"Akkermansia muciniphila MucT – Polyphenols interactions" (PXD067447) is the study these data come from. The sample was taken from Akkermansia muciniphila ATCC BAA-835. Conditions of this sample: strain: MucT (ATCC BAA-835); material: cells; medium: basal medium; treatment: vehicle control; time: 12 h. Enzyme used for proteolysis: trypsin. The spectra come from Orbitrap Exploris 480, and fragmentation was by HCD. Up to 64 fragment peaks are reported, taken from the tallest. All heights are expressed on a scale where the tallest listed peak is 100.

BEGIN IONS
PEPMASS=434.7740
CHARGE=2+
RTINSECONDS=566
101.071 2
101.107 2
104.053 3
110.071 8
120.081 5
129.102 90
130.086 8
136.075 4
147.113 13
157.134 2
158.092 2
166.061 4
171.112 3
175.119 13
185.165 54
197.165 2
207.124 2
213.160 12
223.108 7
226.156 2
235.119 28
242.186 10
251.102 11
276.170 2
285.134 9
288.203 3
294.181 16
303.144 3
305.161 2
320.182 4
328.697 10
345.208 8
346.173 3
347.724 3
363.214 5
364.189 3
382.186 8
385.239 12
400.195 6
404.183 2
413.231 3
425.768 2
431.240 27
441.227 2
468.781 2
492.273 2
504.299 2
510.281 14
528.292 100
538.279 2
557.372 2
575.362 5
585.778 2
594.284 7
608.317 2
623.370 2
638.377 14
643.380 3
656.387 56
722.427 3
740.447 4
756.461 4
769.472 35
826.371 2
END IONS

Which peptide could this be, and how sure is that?
- VLKPHFK | very strong, 99%

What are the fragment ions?
101.107 -> imm K; 110.071 -> imm H; 120.081 -> imm F; 129.102 -> y1-H2O; 130.086 -> y1-NH3; 147.113 -> y1; 185.165 -> a2; 207.124 -> internal PH-CO; 213.160 -> b2; 226.156 -> internal KP; 235.119 -> internal PH; 242.186 -> internal LK; 276.170 -> y2-H2O; 285.134 -> internal HF; 294.181 -> y2; 320.182 -> y5-NH3++; 328.697 -> y5++; 363.214 -> internal KPH; 382.186 -> internal PHF; 385.239 -> y6++; 413.231 -> y3-H2O; 425.768 -> prec-H2O++; 431.240 -> y3; 510.281 -> y4-H2O; 528.292 -> y4; 575.362 -> b5; 656.387 -> y5; 722.427 -> b6; 769.472 -> y6

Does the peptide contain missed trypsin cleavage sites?
None present.

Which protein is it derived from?
non-specific serine/threonine protein kinase (Amuc_1421, B2UKX1), residues 556 to 562.

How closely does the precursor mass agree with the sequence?
+0.4 ppm, based on a calculated m/z of 434.7738.

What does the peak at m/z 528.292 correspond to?
m/z 528.292 is y4: the last 4 residues (PHFK), charge 1+.